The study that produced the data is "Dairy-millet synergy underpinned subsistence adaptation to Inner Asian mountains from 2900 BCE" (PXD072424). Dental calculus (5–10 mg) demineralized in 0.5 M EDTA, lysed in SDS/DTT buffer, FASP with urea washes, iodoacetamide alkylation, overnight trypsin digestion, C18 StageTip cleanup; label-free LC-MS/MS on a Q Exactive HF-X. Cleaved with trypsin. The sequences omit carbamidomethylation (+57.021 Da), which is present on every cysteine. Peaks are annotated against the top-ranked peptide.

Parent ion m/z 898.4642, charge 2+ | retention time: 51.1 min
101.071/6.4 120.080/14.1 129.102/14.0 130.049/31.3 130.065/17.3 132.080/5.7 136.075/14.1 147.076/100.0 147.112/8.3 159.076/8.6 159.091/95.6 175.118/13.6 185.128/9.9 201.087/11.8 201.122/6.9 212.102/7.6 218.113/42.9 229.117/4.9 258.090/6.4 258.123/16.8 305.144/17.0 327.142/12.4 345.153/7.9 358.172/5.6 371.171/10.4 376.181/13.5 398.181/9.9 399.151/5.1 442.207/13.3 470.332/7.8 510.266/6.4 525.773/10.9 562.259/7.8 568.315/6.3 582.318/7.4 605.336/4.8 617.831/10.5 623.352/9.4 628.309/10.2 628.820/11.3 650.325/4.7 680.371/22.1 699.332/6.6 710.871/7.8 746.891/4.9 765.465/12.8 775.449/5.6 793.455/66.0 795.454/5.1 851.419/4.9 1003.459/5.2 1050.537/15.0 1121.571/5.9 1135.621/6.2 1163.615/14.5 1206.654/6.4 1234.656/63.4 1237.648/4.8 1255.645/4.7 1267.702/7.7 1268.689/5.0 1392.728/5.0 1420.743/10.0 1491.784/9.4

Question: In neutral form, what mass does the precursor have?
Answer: Take the m/z, subtract 1.00728, multiply what remains by 2, and you get 1794.914 Da.

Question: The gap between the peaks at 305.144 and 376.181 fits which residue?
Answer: The gap equals 71.037 and corresponds to alanine (A), which has a residue mass of 71.037.

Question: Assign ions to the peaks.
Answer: 147.076 y1 +Q, 218.113 y2 +A, 305.144 y3 +S, 376.181 y4 +A, 562.259 y5 +W, 1003.459 y9, 185.128 b2 +LA, 623.352 b6, 680.371 b7 +G, 793.455 b8 +L, 1050.537 b10 +PC, 525.773 b10++, 1163.615 b11 +L, 582.318 b11++, 1234.656 b12 +A, 617.831 b12++, 1420.743 b13 +W, 710.871 b13++, 1491.784 b14 +A, 130.049 y1-NH3, 201.087 y2-NH3, 358.172 y4-H2O, 605.336 b6-H2O, 775.449 b8-H2O, 765.465 a8, 1135.621 a11, 159.076 int(AS), 201.122 int(VT), 258.090 int(PC), 258.123 int(AW), 327.142 int(WAS-H2O), 345.153 int(WAS), 371.171 int(LPC), 101.071 Q immonium, 159.091 W immonium

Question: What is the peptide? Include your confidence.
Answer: LAVTTHGLPCLAWASAQ (secure)